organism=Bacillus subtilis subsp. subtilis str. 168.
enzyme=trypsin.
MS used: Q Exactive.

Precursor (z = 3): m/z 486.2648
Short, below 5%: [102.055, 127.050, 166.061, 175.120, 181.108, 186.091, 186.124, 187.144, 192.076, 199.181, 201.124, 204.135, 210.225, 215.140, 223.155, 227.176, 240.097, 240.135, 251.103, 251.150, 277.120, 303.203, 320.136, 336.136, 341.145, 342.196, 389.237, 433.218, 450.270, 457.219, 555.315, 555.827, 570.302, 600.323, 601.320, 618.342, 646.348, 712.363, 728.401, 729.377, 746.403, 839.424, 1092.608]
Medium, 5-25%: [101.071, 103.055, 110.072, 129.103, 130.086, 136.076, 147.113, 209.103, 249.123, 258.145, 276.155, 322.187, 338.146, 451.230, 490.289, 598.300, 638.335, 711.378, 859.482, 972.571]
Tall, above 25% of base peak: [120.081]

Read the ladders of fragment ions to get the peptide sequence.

The precursor, m/z 486.2648 with charge state 3+, has neutral mass 1455.773 Da.

y series, C-terminal end first, starting from the mass of water plus a proton (19.018):
y1 147.113: +128.095 = K
y2 276.155: +129.042 = E
y3 389.237: +113.082 = L/I
y4 490.289: +101.052 = T
y5 618.342: +128.053 = Q
y6 746.403: +128.061 = Q
y7 859.482: +113.079 = L/I
y8 972.571: +113.089 = L/I
Difference between MH+ and the last y ion: 484.21 = an open gap

Series: b; read from: N-terminus; start: a proton (1.007):
b2 277.120: +276.113 = a gap that fits E + F (order open)
b 598.300: +321.180 = an open gap
b 711.378: +113.078 = L/I

The complement of y 972.571 lies 208.10 from b 277.120: a gap that fits A + H (order open)

Result: {276.113}{208.10}LLQQTLEK, incomplete where a mass is shown. L stands for leucine or isoleucine, which have the same mass.

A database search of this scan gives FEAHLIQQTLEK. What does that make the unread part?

The gap of 276.113 is FE, calculated 276.111.
The gap of 208.10 is AH, calculated 208.096.
Whole peptide: calculated 1455.772 Da, measured 1455.773.

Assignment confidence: very strong
Assignments:
101.071  imm(Q)
102.055  imm(E)
110.072  imm(H)
120.081  imm(F)
129.103  y1-18
130.086  y1-17
147.113  y1
181.108  internal AH-28
187.144  internal TL-28
199.181  internal LI-28
209.103  internal AH
215.140  internal TL
223.155  internal HL-28
227.176  internal LI
249.123  a2
251.150  internal HL
258.145  y2-18
276.155  y2
277.120  b2
320.136  internal EAH-18
322.187  internal AHL
338.146  internal EAH
389.237  y3
451.230  internal EAHL
490.289  y4
555.315  y9^2
570.302  a5
598.300  b5
600.323  y5-18
601.320  y5-17
618.342  y5
646.348  y11-18^2
711.378  b6
728.401  y6-18
729.377  y6-17
746.403  y6
859.482  y7
972.571  y8
1092.608  y9-17